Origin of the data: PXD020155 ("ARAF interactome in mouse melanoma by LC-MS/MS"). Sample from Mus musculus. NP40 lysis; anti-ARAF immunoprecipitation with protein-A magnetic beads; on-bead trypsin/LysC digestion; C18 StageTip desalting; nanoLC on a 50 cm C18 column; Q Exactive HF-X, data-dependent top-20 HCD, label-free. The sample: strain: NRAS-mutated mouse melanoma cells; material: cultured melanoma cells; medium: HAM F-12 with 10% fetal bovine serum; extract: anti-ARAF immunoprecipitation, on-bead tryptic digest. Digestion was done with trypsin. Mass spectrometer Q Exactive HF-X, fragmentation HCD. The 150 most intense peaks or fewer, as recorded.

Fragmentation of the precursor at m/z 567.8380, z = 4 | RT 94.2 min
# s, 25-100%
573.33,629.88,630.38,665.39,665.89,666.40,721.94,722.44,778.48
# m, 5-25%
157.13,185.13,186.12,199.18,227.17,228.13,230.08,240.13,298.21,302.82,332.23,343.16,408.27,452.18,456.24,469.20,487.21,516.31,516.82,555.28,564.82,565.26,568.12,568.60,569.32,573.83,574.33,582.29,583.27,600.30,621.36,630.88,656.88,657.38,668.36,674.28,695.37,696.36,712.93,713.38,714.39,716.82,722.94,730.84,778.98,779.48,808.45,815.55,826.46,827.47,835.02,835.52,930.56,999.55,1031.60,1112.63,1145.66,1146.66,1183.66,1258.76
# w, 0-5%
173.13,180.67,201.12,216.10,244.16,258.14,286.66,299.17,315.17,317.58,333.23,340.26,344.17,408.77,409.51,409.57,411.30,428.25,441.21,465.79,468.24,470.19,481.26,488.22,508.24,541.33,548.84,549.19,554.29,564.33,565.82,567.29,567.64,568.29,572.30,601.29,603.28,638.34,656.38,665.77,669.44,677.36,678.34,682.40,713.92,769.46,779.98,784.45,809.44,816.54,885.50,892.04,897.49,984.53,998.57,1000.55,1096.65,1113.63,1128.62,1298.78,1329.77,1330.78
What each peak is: 332.23 = y3, 815.55 = y7, 408.27 = y7 2+, 930.56 = y8, 465.79 = y8 2+, 1031.60 = y9, 516.31 = y9 2+, 1145.66 = y10, 573.33 = y10 2+, 1258.76 = y11, 629.88 = y11 2+, 1329.77 = y12, 665.39 = y12 2+, 721.94 = y13 2+, 778.48 = y14 2+, 835.02 = y15 2+, 258.14 = b3, 487.21 = b5, 600.30 = b6, 713.38 = b7, 826.46 = b8, 1128.62 = y10-NH3, 564.33 = y10-H2O 2+, 564.82 = y10-NH3 2+, 621.36 = y11-NH3 2+, 656.38 = y12-H2O 2+, 656.88 = y12-NH3 2+, 712.93 = y13-H2O 2+, 769.46 = y14-H2O 2+, 240.13 = b3-H2O, 469.20 = b5-H2O, 470.19 = b5-NH3, 582.29 = b6-H2O, 583.27 = b6-NH3, 695.37 = b7-H2O, 696.36 = b7-NH3, 808.45 = b8-H2O, 809.44 = b8-NH3, 157.13 = internal IA-CO, 173.13 = internal SI-CO, 185.13 = internal IA, 186.12 = internal GK, 199.18 = internal II-CO, 201.12 = internal SI, 216.10 = internal NT, 227.17 = internal II, 228.13 = internal IN, 230.08 = internal ND, 298.21 = internal LIA, 299.17 = internal ALN, 315.17 = internal SIN, 340.26 = internal IIL, 343.16 = internal IND, 411.30 = internal ILIA, 456.24 = internal INDI, 333.23 = y3 iso1, 344.17 = internal IND iso1, 408.77 = y7 2+ iso1, 488.22 = b5 iso1, 516.82 = y9 2+ iso1, 573.83 = y10 2+ iso1, 574.33 = y10 2+ iso2, 601.29 = b6 iso1, 630.38 = y11 2+ iso1, 630.88 = y11 2+ iso2, 657.38 = y12-NH3 2+ iso1, 665.89 = y12 2+ iso1, 666.40 = y12 2+ iso2, 714.39 = b7 iso1, 722.44 = y13 2+ iso1, 722.94 = y13 2+ iso2, 778.98 = y14 2+ iso1, 779.48 = y14 2+ iso2, 779.98 = y14 2+ iso3, 827.47 = b8 iso1, 835.52 = y15 2+ iso1, 1146.66 = y10 iso1, 1330.78 = y12 iso1
Candidates, best first:
1. GSINDIILIALNTDLRTIGKK (confidence 99%)
Elemental formula: C100H178N28O31 | Precursor error: +0.7 ppm | Intensity explained: 81% | Backbone bonds with an ion: 12 of 20 | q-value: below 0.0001 | From protein: Tudor domain-containing protein 3 (Tdrd3, Q91W18) | Species: Mus musculus | Precursor neutral mass: 2267.323 Da | Residues whose order the peaks leave open: G1-I3, N4-D5, L15-I18, G19-K21